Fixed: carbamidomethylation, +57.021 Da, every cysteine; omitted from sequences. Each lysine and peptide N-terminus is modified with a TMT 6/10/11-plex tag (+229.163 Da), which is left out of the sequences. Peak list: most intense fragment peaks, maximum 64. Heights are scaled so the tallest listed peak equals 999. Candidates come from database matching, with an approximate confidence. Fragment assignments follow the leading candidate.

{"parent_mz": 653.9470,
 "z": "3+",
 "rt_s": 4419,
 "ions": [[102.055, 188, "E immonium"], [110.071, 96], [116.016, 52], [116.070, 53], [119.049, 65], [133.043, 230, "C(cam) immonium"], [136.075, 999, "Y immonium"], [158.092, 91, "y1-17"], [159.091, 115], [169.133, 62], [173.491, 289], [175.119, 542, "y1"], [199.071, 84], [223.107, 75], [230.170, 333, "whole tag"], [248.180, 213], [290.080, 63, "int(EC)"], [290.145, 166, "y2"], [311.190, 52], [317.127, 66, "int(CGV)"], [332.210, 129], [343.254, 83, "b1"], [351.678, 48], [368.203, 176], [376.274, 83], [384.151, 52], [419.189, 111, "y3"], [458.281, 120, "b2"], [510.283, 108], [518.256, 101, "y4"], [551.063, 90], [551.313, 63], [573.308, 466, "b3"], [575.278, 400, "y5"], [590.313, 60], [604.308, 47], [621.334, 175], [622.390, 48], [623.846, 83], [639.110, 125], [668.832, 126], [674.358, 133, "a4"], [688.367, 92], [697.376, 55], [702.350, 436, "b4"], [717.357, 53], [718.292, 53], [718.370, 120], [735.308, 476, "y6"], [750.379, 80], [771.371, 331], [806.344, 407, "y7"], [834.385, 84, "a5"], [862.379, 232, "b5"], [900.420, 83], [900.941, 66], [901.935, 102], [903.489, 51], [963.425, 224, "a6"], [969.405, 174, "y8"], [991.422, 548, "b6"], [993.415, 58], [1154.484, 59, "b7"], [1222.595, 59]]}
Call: LDDECEYACGVEDR
Confidence: 99%
Also possible: nothing close
Calculated mass: 1958.8189 Da | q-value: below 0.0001 | Order not fixed by the main ion series: none

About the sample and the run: The biological source of the sample is Sus scrofa domesticus. Experimental condition: strain: Large White; material: myocardial tissue. Enzyme used for proteolysis: trypsin. Spectra were recorded on Orbitrap Fusion using HCD fragmentation.